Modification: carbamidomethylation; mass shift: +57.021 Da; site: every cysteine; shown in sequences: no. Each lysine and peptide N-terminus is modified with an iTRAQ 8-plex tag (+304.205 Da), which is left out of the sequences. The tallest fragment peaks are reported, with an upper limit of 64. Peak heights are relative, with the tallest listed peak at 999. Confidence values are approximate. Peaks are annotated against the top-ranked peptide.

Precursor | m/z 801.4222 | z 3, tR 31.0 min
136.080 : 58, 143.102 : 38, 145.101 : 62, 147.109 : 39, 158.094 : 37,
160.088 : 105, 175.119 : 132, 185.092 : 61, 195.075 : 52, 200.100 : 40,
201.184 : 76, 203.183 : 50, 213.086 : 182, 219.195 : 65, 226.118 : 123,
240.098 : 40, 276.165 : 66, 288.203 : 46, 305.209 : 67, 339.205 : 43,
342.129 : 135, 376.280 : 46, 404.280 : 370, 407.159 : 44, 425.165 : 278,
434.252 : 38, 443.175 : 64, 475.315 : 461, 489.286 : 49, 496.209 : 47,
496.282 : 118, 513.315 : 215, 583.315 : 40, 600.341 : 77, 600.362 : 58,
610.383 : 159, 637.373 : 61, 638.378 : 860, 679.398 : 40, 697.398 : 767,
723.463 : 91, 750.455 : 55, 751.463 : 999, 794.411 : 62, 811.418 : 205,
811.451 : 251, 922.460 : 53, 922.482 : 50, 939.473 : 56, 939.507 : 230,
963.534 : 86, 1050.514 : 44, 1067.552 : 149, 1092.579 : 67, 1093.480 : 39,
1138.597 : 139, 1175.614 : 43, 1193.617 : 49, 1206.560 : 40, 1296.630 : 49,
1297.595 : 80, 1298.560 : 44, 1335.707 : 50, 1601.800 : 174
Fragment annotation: 175.119 = y1+ +R | 288.203 = y2+ +L | 513.315 = y4+ +PQ | 600.341 = y5+ +S | 697.398 = y6+ +P | 811.451 = y7+ +N | 939.507 = y8+ +Q | 1067.552 = y9+ +Q | 1138.597 = y10+ +A | 404.280 = b1+ +V | 475.315 = b2+ +A | 638.378 = b3+ +Y | 751.463 = b4+ +I | 963.534 = b6+ +PD | 1092.579 = b7+ +E | 1193.617 = b8+ +T | 1335.707 = b10+ +AA | 158.094 = y1-NH3+ | 496.282 = y4-NH3+ | 583.315 = y5-NH3+ | 679.398 = y6-H2O+ | 794.411 = y7-NH3+ | 922.482 = y8-NH3+ | 1050.514 = y9-NH3+ | 1175.614 = b8-H2O+ | 376.280 = a1+ | 610.383 = a3+ | 185.092 = int(PS) | 213.086 = int(PD) | 226.118 = int(PQ) | 339.205 = int(PQL) | 342.129 = int(PDE) | 443.175 = int(PDET)
Potential peptides:
- VAYIPDETAAQQNPSPQLR 99%
Error: -4.0 ppm
Intensity explained: 74%
Backbone bonds with an ion: 16 of 18
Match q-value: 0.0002
From protein: Insulin-like growth factor 2 mRNA-binding protein 3 (Igf2bp3, Q9CPN8)
Order not shown by the fragments: P5-D6, P16-Q17

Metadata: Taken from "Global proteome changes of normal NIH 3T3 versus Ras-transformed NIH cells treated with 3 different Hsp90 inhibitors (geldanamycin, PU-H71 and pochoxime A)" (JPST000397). The material is from Mus musculus. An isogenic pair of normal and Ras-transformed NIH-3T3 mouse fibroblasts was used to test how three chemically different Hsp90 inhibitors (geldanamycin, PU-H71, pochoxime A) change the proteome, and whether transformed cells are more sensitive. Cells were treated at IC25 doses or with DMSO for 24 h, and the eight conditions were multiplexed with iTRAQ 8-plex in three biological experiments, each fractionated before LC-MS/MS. Recorded for this sample: material: cultured fibroblast cells; time: 24 h treatment; medium: DMEM with 10% fetal bovine serum; mixed in run: normal NIH-3T3 and Ras-transformed NIH-3T3 cells treated with vehicle (DMSO), geldanamycin, PU-H71 or pochoxime A. Proteolysis: trypsin. Measurements were performed with TripleTOF 5600 as the instrument.